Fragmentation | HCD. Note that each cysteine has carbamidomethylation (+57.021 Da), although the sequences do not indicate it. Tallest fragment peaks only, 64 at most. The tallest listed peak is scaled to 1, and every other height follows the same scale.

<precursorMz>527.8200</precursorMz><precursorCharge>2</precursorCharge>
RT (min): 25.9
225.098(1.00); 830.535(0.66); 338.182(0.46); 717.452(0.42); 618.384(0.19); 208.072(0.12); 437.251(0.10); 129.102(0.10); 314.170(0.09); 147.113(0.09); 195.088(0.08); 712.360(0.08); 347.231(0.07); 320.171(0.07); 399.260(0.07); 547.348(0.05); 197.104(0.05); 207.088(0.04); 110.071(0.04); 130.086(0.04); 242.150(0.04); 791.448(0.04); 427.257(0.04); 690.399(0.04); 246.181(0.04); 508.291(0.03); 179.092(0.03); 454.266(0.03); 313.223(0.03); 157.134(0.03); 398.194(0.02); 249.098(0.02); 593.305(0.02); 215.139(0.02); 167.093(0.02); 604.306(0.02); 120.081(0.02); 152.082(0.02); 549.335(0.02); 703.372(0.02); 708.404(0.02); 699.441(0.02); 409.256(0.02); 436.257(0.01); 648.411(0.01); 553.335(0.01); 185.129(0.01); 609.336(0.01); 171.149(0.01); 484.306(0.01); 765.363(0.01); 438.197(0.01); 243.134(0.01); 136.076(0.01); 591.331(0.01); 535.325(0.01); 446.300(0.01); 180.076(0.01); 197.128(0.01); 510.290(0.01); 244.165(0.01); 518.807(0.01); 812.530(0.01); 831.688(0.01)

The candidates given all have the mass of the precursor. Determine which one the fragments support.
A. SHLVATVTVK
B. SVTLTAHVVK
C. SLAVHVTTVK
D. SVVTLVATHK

A
Per candidate, the matched b and y ions number 15 for A, 4 for B, 7 for C and 2 for D.

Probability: 0.90
Peaks accounted for:
b2: 225.098
y8: 830.535
b3: 338.182
y7: 717.452
y6: 618.384
b4: 437.251
y1-H2O: 129.102
y1: 147.113
y3: 347.231
b3-H2O: 320.171
y5: 547.348
a2: 197.104
b2-H2O: 207.088
Imm-H: 110.071
y1-NH3: 130.086
b8-H2O: 791.448
b7-H2O: 690.399
y2: 246.181
b5: 508.291
b7: 708.404
y7-H2O: 699.441
a4: 409.256
b6: 609.336
y9²⁺: 484.306
b6-H2O: 591.331
y4: 446.300
parent-H2O²⁺: 518.807
y8-H2O: 812.530